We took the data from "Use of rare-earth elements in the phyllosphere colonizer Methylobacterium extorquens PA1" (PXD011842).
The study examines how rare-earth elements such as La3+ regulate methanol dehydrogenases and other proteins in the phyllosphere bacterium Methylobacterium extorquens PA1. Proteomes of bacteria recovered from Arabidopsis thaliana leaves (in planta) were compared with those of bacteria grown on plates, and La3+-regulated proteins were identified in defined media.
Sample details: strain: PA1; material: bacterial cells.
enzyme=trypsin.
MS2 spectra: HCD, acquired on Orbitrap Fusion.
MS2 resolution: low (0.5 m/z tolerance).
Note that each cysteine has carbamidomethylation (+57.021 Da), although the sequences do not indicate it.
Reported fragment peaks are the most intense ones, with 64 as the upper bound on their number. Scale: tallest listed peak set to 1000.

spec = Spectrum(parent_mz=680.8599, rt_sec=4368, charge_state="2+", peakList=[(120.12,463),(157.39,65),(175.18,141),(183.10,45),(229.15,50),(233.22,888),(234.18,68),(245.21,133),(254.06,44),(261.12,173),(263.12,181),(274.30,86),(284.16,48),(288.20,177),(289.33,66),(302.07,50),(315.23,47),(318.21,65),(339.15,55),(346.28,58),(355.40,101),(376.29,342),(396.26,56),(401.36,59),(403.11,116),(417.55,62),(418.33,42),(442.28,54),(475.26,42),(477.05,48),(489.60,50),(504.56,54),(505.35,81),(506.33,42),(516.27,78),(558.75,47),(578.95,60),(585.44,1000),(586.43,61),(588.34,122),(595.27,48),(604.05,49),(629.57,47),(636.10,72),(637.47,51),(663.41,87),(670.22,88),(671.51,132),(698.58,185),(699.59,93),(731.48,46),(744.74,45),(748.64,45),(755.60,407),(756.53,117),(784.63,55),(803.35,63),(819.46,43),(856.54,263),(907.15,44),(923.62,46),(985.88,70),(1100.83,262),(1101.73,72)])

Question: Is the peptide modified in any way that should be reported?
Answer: No reportable modification.

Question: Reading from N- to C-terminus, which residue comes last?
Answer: R, arginine.

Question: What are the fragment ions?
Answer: 175.18 is y(1)+ | 288.20 is y(2)+ | 585.44 is y(5)+ | 698.58 is y(6)+ | 755.60 is y(7)+ | 856.54 is y(8)+ | 1100.83 is y(10)+ | 261.12 is b(2)+ | 376.29 is b(3)+ | 505.35 is b(4)+ | 663.41 is b(6)+ | 588.34 is b(5)-H2O+ | 233.22 is a(2)+ | 586.43 is y(5)+ iso1 | 699.59 is y(6)+ iso1 | 756.53 is y(7)+ iso1 | 1101.73 is y(10)+ iso1

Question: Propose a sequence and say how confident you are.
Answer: FLDETGLPAELR (0.99)

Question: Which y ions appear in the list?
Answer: y1, y2, y5, y6, y7, y8 and y10.

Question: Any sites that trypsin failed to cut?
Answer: No site was missed.